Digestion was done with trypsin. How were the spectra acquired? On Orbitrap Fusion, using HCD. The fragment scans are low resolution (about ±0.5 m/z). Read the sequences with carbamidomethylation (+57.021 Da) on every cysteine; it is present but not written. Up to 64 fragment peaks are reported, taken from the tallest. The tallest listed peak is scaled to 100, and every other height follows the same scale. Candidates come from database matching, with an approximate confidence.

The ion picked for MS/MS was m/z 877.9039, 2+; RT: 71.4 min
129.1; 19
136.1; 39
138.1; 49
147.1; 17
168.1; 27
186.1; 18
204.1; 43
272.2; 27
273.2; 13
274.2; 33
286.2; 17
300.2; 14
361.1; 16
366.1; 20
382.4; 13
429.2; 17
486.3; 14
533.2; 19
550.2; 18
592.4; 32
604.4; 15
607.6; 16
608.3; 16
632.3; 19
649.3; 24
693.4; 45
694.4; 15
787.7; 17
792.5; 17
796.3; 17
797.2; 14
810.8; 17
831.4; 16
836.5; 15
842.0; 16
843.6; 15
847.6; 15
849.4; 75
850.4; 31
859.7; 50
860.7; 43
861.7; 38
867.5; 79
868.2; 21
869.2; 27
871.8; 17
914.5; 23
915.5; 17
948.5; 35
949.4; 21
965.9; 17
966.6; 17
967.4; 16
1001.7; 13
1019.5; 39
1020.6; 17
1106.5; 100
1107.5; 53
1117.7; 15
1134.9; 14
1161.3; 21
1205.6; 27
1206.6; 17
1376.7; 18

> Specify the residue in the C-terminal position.
Residue: threonine (T).

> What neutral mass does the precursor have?
The value is 1753.793 Da, the product of (m/z − 1.00728) and 2.

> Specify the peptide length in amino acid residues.
Peptide length = 17 residues.

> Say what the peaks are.
y4	429.2
y5 +Y	592.4
y6 +T	693.4
y7 +V	792.5
y8 +G	849.4
y9 +V	948.5
y10 +A	1019.5
y11 +S	1106.5
y12 +V	1205.6
y14 +GN	1376.7
b5	550.2
b6 +V	649.3
y8-H2O	831.4
b3-H2O	361.1
b5-NH3	533.2
b6-NH3	632.3
y6+i	694.4
y8+i	850.4
y9+i	949.4
y10+i	1020.6
y11+i	1107.5
y12+i	1206.6

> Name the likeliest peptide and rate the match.
YSQGNVSAVGVTYDGHT
Confidence: 0.99
Runners-up: none

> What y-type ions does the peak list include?
y4, y5, y6, y7, y8, y9, y10, y11, y12 and y14.